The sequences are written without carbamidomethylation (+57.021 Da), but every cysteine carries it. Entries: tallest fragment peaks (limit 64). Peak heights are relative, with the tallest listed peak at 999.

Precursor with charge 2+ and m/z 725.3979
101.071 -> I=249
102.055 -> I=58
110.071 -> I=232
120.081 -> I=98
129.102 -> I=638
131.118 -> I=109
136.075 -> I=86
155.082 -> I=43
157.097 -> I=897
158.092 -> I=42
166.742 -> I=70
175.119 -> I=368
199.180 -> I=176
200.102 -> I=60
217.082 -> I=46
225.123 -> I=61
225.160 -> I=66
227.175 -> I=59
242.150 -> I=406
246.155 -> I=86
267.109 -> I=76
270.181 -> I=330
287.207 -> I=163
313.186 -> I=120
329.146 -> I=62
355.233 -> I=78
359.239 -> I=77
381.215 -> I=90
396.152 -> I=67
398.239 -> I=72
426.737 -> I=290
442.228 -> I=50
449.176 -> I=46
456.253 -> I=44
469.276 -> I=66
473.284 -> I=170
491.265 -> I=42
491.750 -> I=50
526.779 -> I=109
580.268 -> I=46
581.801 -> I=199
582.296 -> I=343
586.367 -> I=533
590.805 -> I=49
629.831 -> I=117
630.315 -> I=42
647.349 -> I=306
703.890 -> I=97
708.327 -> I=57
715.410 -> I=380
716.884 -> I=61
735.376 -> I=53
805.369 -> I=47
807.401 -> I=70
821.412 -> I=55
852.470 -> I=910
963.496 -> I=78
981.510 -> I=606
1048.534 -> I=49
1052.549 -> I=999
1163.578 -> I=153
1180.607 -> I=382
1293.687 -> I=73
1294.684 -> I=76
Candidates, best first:
* [Carbamyl]-ILQAEHELNLAR (0.99)
Monoisotopic mass: 1448.7736 Da; Precursor mass error: +5.3 ppm; Intensity explained: 86%; Neutral mass: 1448.781 Da; Residues the ladder does not order: none
Identified fragments:
imm(Q): 101.07
imm(E): 102.06
imm(H): 110.07
a1: 129.10
b1: 157.10
y1-NH3: 158.09
y1: 175.12
int(QA): 200.10
int(LQ): 242.15
y2: 246.16
int(EH): 267.11
b2: 270.18
int(LQA): 313.19
int(QAE): 329.15
y3: 359.24
b3-NH3: 381.22
int(EHE): 396.15
b3: 398.24
y7(2+): 426.74
int(LQAE): 442.23
y4-NH3: 456.25
b4: 469.28
y4: 473.28
y8(2+): 491.27
y9(2+): 526.78
y10-H2O(2+): 581.80
y10-NH3(2+): 582.30
y5: 586.37
y10(2+): 590.81
b11-NH3(2+): 629.83
y11(2+): 647.35
y6: 715.41
prec-NH3(2+): 716.88
b6: 735.38
y7: 852.47
y8-H2O: 963.50
y8: 981.51
y9: 1052.55
y10-NH3: 1163.58
y10: 1180.61
y11: 1293.69
y11 iso1: 1294.68

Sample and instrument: The sample analysed here came from Homo sapiens. Experimental condition: clinical group: histologically normal; time: adult; material: lung; extract: basic reversed-phase peptide fractionation; method: basic reversed-phase fractionation, LTQ Orbitrap Velos; fraction: 12. Which fragmentation method? HCD.